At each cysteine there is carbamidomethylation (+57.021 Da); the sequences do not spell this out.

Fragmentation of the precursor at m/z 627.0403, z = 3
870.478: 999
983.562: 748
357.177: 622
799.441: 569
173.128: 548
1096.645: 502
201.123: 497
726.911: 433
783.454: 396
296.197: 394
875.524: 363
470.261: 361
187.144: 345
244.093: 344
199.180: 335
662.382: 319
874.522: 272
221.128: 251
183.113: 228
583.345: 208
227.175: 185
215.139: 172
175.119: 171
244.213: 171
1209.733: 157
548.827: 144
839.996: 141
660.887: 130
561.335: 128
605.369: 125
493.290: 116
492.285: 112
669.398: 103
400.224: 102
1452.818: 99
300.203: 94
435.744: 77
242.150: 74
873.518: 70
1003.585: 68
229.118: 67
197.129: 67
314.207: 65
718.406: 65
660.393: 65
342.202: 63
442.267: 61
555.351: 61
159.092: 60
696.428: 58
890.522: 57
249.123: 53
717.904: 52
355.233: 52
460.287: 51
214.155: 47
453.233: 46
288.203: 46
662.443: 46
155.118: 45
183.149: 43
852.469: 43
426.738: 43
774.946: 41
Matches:
1. VTIIDQLLIAHTTATLR	almost certain, 99%
Mods: none | Theoretical neutral mass: 1878.0938 Da | Error: +2.8 ppm | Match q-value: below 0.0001 | Source protein: Proteasome regulatory subunit, putative (EHI_179970, C4M648) | Position in protein: 173-189 | Taxon: Entamoeba histolytica
Fragment assignments:
870.48 → y8+
983.56 → y9+
357.18 → IDQ internal
799.44 → y7+
173.13 → a2+
1096.65 → y10+
201.12 → b2+
726.91 → y13++
783.45 → b7+
296.20 → b3-H2O+
470.26 → IIDQ internal
187.14 → TI-CO internal
244.09 → DQ internal
199.18 → II-CO internal
662.38 → y6+
183.11 → b2-H2O+
227.18 → II internal
215.14 → TI internal
175.12 → y1+
1209.73 → y11+
548.83 → y10++
840.00 → y15++
660.89 → y12-NH3++
561.34 → y5+
605.37 → y11++
492.29 → y9++
669.40 → y12++
400.22 → y7++
1452.82 → y13+
435.74 → y8++
242.15 → QL internal
229.12 → ID internal
197.13 → TI-H2O internal
314.21 → b3+
718.41 → y13-H2O++ isotope
660.39 → y12-H2O++
342.20 → IID internal
890.52 → y16++
717.90 → y13-H2O++
355.23 → QLL internal
460.29 → y4+
214.16 → QL-CO internal
288.20 → y2+
852.47 → y8-H2O+
426.74 → y8-H2O++
774.95 → y14-NH3++

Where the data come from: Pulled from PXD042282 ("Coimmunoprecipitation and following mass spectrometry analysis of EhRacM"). Taxon: Entamoeba histolytica HM-1:IMSS. Sample details: strain: HM-1:IMSS; material: trophozoites; genotype: empty vector (pEhEx-HA mock); treatment: DSP crosslinking; medium: BIS medium; extract: anti-HA co-immunoprecipitation eluate. The protease used was trypsin. The mass spectrometer used for acquisition was Orbitrap Fusion Lumos.